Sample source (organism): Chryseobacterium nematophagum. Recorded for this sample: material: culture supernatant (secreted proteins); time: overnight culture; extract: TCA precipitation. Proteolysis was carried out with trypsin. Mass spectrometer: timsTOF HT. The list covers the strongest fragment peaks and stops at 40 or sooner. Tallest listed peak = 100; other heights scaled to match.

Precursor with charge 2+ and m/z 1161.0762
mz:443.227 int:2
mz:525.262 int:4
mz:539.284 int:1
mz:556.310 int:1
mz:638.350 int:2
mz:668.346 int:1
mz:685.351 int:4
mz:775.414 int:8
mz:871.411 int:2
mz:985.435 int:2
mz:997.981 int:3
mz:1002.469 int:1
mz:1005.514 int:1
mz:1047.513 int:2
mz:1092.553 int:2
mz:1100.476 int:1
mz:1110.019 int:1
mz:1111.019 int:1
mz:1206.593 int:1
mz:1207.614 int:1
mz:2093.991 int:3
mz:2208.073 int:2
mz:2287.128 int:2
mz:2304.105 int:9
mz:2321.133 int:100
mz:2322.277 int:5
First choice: INTNLEGEMLNSMVHLYQSK
Confidence: 0.99
Modified residues: none
Elemental formula: C99H161N27O33S2
Error: +8.1 ppm
Intensity explained: 85%
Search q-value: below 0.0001
Measured neutral mass: 2320.138 Da
Peak annotations:
* 443.227 = b(4)
* 525.262 = y(4)
* 539.284 = b(5)-NH3
* 556.310 = b(5)
* 638.350 = y(5)
* 685.351 = b(6)
* 775.414 = y(6)
* 871.411 = b(8)
* 985.435 = b(9)-NH3
* 1002.469 = b(9)
* 1005.514 = y(8)
* 1047.513 = y(18)++
* 1092.553 = y(9)
* 1206.593 = y(10)
* 2093.991 = y(18)
* 2208.073 = y(19)
* 2321.133 = parent